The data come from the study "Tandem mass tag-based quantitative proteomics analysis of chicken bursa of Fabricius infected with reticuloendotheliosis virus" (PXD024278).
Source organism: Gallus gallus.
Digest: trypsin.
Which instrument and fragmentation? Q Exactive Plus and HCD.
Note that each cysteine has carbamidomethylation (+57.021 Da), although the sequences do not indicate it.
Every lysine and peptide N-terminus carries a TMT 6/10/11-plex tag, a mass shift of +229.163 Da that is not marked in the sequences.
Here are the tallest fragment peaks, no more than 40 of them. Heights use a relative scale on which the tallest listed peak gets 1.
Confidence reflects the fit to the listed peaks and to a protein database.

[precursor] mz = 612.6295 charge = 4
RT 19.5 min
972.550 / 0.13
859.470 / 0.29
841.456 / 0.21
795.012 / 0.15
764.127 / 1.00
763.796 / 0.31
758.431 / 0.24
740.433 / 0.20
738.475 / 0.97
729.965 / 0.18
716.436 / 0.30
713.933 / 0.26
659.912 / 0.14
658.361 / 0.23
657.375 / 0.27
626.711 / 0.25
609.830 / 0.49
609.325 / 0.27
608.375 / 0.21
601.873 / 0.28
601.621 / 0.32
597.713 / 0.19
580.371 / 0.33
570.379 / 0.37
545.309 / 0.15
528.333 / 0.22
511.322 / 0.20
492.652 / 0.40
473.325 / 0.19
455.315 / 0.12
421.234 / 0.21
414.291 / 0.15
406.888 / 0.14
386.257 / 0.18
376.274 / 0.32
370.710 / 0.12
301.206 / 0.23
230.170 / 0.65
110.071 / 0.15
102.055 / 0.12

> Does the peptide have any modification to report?
No modification to report.

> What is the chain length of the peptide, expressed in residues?
16 residues.

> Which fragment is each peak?
y1 = 376.27 | y2 = 473.33 | y3 = 570.38 | y7 2+ = 511.32 | y9 2+ = 738.48 | y9 3+ = 492.65 | y10 2+ = 795.01 | y12 3+ = 597.71 | y15 3+ = 716.44 | b1 = 301.21 | b2 = 414.29 | b3 = 528.33 | b4 = 657.38 | b5 = 758.43 | b6 = 859.47 | b7 = 972.55 | b9 2+ = 713.93 | b13 3+ = 626.71 | y2-H2O = 455.32 | y9-NH3 2+ = 729.97 | b6-H2O = 841.46 | p-NH3 4+ = 608.38 | E immonium = 102.06 | whole tag = 230.17

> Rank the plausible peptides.
ALNETTLPKPTPRPPK - 99%